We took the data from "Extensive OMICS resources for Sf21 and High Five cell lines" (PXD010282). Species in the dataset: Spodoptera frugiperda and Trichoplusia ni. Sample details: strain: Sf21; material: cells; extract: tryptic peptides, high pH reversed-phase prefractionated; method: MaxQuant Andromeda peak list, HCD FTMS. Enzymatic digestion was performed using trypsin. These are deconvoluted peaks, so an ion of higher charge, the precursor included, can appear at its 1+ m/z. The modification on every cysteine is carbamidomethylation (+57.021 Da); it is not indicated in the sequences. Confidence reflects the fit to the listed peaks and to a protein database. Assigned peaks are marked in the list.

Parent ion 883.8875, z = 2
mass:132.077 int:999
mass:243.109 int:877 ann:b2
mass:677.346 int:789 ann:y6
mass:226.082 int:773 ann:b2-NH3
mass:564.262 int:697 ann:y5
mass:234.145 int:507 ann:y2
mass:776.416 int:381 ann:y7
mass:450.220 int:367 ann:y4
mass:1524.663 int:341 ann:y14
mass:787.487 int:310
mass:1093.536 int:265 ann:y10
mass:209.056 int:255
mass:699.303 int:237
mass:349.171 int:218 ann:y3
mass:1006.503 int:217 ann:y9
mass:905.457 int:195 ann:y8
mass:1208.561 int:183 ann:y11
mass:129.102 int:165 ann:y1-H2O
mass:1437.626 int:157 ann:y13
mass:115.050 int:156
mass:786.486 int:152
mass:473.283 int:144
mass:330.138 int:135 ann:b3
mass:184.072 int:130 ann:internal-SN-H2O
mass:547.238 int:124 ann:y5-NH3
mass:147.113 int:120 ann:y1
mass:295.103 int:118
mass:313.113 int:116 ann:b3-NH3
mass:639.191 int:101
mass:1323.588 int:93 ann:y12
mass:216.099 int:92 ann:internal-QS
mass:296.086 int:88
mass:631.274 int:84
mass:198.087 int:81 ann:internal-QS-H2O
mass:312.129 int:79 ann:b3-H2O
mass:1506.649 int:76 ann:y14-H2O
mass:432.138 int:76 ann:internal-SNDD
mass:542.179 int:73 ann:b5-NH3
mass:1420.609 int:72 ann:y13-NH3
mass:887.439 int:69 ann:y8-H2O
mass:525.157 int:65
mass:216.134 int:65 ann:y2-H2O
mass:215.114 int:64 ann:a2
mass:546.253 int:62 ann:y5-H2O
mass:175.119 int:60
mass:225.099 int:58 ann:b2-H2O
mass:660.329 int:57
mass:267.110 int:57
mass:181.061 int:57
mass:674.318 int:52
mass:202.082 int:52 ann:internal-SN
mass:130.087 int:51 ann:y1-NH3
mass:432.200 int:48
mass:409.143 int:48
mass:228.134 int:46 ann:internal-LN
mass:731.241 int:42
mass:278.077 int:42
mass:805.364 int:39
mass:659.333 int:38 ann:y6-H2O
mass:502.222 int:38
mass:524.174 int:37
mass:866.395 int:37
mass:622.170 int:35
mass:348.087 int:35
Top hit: NQSNDDSTEVLNTDSK
Reliability: 99%
Could also be: none close
PTMs: none
Calculated mass: 1765.7602 Da
Precursor error: +0.1 ppm
Cleavages seen: 14 of 15
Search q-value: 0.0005
Observed mass: 1765.760 Da
Residues whose order the peaks leave open: N1-Q2